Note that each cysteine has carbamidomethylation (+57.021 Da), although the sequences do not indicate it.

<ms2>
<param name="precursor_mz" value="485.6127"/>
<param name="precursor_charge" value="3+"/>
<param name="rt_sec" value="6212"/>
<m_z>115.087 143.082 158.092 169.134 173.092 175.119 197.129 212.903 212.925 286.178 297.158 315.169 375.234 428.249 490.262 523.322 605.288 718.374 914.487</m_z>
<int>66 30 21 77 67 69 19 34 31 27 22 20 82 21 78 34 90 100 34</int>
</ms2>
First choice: AATALLPVLDDLSR (99%)
Modifications: none
Molecular formula: C64H111N17O21
Error: +1.5 ppm
Precursor neutral mass: 1453.816 Da
Marked peaks:
- 115.09: a2+
- 143.08: b2+
- 158.09: y1-NH3+
- 169.13: int PV-CO
- 173.09: int AT
- 175.12: y1+
- 197.13: int PV
- 286.18: int TAL
- 297.16: b4-H2O+
- 315.17: b4+
- 375.23: y3+
- 428.25: b5+
- 490.26: y4+
- 523.32: b6-H2O+
- 605.29: y5+
- 718.37: y6+
- 914.49: y8+

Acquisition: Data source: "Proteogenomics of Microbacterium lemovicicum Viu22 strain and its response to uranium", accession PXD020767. The biological material was derived from Microbacterium sp. LEw-1055. Shotgun proteomics of the bacterium Microbacterium lemovicicum Viu22 exposed to 10 µM uranyl nitrate versus an untreated control, sampled at 30 min, 4 h and 24 h. Proteins were identified against a database derived from the strain's complete genome. Recorded for this sample: strain: Viu22. Digested with trypsin. Instrument: Q Exactive HF.